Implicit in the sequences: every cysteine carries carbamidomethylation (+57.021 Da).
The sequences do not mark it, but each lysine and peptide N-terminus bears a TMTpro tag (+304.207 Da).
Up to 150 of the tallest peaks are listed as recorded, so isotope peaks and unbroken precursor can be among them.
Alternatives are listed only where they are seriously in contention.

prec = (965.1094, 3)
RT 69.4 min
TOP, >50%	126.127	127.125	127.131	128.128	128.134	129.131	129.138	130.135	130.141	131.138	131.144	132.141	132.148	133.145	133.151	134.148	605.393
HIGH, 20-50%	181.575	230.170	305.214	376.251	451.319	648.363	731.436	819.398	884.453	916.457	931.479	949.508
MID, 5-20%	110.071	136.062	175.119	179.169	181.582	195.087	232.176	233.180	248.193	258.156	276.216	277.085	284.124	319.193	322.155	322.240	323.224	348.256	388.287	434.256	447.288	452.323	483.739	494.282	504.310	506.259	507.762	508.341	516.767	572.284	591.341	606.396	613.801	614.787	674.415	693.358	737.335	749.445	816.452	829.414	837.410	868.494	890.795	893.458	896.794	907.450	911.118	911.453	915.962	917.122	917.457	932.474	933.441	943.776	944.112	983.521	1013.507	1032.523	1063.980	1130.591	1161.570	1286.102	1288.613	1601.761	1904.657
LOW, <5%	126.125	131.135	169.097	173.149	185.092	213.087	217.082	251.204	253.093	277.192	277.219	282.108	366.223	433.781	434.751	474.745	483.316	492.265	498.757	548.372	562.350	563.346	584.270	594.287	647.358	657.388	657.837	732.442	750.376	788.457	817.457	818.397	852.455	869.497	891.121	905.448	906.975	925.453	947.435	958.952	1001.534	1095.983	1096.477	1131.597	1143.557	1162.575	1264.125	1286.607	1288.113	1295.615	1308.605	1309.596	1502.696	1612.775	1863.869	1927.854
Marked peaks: y1 = 451.319 | y2 = 508.341 | y3 = 605.393 | y5 = 829.414 | y6^2+ = 483.739 | y8^2+ = 614.787 | b1 = 376.251 | b2 = 447.288 | b3 = 504.310 | b4 = 591.341 | b5 = 648.363 | b7 = 816.452 | b8 = 931.479 | b9 = 1032.523 | b10 = 1161.570 | b11 = 1308.605 | b16 = 1927.854 | y4-H3PO4 = 674.415 | y5-H3PO4 = 731.436 | y5-H3PO4^2+ = 366.223 | y6-H3PO4 = 868.494 | y6-H3PO4^2+ = 434.751 | y7-H3PO4 = 983.521 | y7-H3PO4^2+ = 492.265 | y8-H3PO4 = 1130.591 | b10-H2O = 1143.557 | b13-CH4SO = 1502.696 | b14-CH4SO = 1601.761 | b19-H3PO4^2+ = 1095.983 | a1 = 348.256 | a4 = 563.346 | a7 = 788.457 | parent-CH4SO^3+ = 943.776 | int. PAD = 284.124 | H immonium = 110.071 | tag ion = 305.214 | reporter = 126.125 | reporter = 126.127 | reporter = 127.125 | reporter = 127.131 | reporter = 128.128 | reporter = 128.134 | reporter = 129.131 | reporter = 129.138 | reporter = 130.135 | reporter = 130.141 | reporter = 131.135 | reporter = 131.138 | reporter = 131.144 | reporter = 132.141 | reporter = 132.148 | reporter = 133.145 | reporter = 133.151 | reporter = 134.148 | y1 isotope = 452.323 | y3 isotope = 606.396 | y5-H3PO4 isotope = 732.442 | b7 isotope = 817.457 | y6-H3PO4 isotope = 869.497 | b8 isotope = 932.474 | parent-CH4SO^3+ isotope = 944.112 | b19-H3PO4^2+ isotope = 1096.477 | y8-H3PO4 isotope = 1131.597 | b10 isotope = 1162.575
Ranked matches: {"AAGSGPADTEM[Oxidation]EEVFDHGS[Phospho]PGK": "99%"}
Modifications: oxidation on M11 and phosphorylation on S19; Molecular formula: C107[13C]14H188N27[15N]4O46PS; Precursor mass error: -2.4 ppm; Bonds covered: 16 of 21; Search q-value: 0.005; Source protein: SWI/SNF-related matrix-associated actin-dependent regulator of chromatin subfamily A member 5 (Smarca5, Q91ZW3); Species: Mus musculus; Neutral mass: 2892.306 Da

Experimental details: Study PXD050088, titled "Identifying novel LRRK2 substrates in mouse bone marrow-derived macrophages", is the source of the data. The specimen is from Mus musculus. Conditions of this sample: material: bone marrow-derived macrophages. Proteins were subjected to digestion with trypsin. Instrument: Orbitrap Eclipse, HCD.